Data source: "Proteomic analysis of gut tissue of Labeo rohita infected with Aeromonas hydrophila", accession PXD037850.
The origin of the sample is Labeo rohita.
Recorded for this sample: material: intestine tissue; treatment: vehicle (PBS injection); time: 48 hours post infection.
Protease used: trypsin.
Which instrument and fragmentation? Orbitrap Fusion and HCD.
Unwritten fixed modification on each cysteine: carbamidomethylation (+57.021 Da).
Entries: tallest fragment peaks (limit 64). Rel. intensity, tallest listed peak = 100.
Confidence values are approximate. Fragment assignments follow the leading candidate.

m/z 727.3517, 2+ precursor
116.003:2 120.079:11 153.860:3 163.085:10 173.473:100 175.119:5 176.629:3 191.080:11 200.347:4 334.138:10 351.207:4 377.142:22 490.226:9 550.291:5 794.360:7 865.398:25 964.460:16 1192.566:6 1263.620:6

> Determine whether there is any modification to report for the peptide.
Yes. Mods: carbamylation on the N-terminus.

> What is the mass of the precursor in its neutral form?
Computed: 1452.689 Da. Method: (m/z − 1.00728) × 2.

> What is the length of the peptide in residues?
12 residues long.

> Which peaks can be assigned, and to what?
y1 175.119
y4 550.291
y6 794.360
y7 865.398
y8 964.460
y10 1192.566
y11 1263.620
b1 191.080
b3 377.142
b4 490.226
a1 163.085
F immonium 120.079

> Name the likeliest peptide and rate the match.
(+43.01)-FADLVAEDFIDR (confidence 0.90)

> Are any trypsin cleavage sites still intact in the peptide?
No.

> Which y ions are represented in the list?
y1, y4, y6, y7, y8, y10 and y11.